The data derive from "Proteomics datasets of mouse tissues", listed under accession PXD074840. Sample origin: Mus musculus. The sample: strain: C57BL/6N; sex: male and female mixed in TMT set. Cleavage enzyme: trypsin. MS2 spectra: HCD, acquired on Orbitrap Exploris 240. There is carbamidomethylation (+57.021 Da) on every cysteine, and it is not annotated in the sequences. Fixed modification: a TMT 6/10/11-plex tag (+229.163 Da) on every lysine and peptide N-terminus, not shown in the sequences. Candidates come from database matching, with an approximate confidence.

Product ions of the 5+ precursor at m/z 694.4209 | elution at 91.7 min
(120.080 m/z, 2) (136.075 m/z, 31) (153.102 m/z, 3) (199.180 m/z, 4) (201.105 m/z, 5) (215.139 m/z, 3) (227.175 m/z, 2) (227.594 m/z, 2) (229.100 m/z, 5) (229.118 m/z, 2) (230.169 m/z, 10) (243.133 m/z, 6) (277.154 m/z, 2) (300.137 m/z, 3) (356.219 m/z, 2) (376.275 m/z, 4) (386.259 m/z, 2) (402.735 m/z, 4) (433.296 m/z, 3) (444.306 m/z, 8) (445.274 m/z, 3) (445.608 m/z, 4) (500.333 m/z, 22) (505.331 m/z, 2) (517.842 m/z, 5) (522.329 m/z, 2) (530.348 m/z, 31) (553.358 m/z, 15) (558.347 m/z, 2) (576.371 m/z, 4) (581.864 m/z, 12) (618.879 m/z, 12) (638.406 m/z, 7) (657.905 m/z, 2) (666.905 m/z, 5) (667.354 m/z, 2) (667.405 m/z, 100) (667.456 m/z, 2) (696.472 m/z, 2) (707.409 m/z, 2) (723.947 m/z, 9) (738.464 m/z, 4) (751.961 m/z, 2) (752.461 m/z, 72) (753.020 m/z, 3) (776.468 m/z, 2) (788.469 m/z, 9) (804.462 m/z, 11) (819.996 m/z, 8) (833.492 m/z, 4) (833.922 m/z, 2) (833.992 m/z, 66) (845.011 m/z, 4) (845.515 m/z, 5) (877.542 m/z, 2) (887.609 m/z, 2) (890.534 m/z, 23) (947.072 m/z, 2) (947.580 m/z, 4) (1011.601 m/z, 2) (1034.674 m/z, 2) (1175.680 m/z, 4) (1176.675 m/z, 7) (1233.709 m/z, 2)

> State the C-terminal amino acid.
Lysine, K.

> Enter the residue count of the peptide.
Residues: 22.

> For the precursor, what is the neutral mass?
3467.068 Da, calculated as (m/z − 1.00728) × 5.

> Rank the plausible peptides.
{"ALKLDYIDLYIIELPMAFKPGK": "confident"}

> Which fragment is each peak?
m/z 120.080: imm. F
m/z 136.075: imm. Y
m/z 199.180: internal II-CO
m/z 201.105: internal PM-CO
m/z 215.139: internal IE-CO
m/z 227.175: internal II
m/z 229.100: internal PM
m/z 229.118: internal LD
m/z 230.169: whole tag
m/z 243.133: internal IE
m/z 277.154: internal YI
m/z 300.137: internal PMA
m/z 356.219: internal IIE
m/z 376.275: y1+
m/z 433.296: y2+
m/z 444.306: y4++
m/z 445.274: y8+++
m/z 445.608: y8+++ iso1
m/z 500.333: b5++
m/z 505.331: internal FK
m/z 517.842: y5++
m/z 530.348: y3+
m/z 553.358: y6++
m/z 576.371: internal AFK
m/z 581.864: b6++
m/z 618.879: y7++
m/z 638.406: b7++
m/z 667.405: y8++
m/z 707.409: internal MAFK
m/z 723.947: y9++
m/z 752.461: b9++
m/z 788.469: y10++
m/z 804.462: internal PMAFK
m/z 833.992: b10++
m/z 845.011: y11++
m/z 845.515: y11++ iso1
m/z 887.609: y4+
m/z 890.534: b11++
m/z 947.072: b12++
m/z 947.580: b12++ iso1
m/z 1011.601: b13++
m/z 1034.674: y5+